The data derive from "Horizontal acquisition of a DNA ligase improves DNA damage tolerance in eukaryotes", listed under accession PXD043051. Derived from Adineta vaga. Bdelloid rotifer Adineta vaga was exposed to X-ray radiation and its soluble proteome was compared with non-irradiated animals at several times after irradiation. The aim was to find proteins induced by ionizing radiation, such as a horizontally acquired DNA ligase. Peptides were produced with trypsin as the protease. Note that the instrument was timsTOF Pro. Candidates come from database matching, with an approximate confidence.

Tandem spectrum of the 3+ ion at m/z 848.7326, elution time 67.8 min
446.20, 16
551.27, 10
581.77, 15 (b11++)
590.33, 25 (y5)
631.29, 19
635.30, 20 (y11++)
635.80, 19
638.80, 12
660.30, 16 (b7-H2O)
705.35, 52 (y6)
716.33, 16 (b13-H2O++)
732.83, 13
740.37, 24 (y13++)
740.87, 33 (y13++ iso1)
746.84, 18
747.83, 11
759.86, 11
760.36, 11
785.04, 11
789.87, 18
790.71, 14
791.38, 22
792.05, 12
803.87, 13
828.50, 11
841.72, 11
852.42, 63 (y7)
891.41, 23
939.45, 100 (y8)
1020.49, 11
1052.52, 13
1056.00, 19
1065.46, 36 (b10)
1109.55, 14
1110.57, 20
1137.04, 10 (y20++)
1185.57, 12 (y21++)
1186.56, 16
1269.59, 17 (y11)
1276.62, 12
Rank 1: SSPYATAHSYPIC[+71.0371]GVSFDSLNTR
Conf.: very low
Precursor neutral mass: 2543.176 Da